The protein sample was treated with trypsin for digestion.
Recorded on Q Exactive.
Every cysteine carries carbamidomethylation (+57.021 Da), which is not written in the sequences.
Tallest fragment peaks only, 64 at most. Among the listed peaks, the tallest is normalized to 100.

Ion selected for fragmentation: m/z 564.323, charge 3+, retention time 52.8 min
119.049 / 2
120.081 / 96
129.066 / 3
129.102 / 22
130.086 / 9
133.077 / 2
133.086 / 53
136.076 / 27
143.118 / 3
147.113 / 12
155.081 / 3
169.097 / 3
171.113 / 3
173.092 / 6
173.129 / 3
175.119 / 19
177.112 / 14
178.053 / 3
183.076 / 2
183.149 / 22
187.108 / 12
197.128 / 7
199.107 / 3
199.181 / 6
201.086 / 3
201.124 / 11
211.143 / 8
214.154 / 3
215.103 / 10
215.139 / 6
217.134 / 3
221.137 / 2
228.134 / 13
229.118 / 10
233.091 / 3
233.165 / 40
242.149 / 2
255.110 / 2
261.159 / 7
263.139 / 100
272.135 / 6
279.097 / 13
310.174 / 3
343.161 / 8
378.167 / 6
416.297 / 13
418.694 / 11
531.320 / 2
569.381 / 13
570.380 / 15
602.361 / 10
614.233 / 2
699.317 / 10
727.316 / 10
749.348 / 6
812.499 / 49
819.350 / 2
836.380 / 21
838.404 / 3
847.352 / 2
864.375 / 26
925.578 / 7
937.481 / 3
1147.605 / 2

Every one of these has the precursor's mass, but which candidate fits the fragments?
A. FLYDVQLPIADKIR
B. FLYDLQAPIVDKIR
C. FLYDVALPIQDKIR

Option: A; peptide: FLYDVQLPIADKIR. b and y ions matched to peaks: 7 for A, 4 for B and 4 for C.

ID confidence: confident, 99%
Fragment ions: imm F (120.081) | imm Y (136.076) | y(1) (175.119) | a(2) (233.165) | b(2) (261.159) | int. DVQ (343.161) | int. YDV (378.167) | y(3) (416.297) | y(4) (531.320) | y(5) (602.361) | b(6)-NH3 (749.348) | y(7) (812.499) | y(8) (925.578)